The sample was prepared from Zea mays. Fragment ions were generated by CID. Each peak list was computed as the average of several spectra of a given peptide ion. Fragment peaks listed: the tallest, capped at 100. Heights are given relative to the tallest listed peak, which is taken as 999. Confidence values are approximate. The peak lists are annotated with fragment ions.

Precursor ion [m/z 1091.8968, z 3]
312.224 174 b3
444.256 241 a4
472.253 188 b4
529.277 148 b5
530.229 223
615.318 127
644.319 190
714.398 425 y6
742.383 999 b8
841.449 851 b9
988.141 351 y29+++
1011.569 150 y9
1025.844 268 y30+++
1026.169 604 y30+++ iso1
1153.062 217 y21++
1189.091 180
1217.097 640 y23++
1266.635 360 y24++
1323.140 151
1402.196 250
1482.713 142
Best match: VVIC[Carbamidomethyl]GGGVVGAC[Carbamidomethyl]TAYFLATHAASPTVPTLVER (confidence 90%)
Formula: C145H233N39O43S2; Calculated mass: 3272.6686 Da; Explained intensity: 82%; Bond coverage: 9 of 31; Protein's organism: Zea mays